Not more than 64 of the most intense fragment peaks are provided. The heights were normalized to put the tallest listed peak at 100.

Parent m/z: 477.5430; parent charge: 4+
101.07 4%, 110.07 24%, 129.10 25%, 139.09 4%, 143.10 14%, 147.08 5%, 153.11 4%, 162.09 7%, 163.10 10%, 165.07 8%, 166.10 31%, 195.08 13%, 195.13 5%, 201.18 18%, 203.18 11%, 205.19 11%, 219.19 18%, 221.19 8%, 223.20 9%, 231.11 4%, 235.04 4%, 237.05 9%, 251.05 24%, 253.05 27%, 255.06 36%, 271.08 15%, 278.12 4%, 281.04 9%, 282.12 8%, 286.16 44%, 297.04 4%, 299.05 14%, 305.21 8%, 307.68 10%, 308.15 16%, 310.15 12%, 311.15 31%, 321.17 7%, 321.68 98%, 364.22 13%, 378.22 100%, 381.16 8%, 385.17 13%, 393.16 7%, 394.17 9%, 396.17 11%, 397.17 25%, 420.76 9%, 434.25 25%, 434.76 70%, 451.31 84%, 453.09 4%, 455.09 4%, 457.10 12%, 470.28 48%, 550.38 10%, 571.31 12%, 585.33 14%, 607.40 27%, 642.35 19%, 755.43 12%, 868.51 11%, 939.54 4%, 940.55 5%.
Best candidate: (itraq8)-EHALLAFTLGVK(itraq8) - 0.99
Share of listed intensity explained: 52% | Backbone bonds with an ion: 9 of 11 | Protein match: Elongation factor 1-alpha (EF-1a, F8QMS8) | Location: 122-133 | Protein's organism: Ctenopharyngodon idella | Residues whose order the peaks leave open: F7-L9
Interpreted peaks: 110.07 imm(H), 286.16 b2 2+, 305.21 cleaved tag, 321.68 b3 2+, 378.22 b4 2+, 434.25 b1, 434.76 b5 2+, 451.31 y1, 470.28 b6 2+, 550.38 y2, 571.31 b2, 585.33 b8-H2O 2+, 607.40 y3, 642.35 b3, 755.43 b4, 868.51 b5, 939.54 b6, 940.55 b6 M+1

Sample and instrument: Proteolysis was carried out with trypsin. The data come from Q Exactive.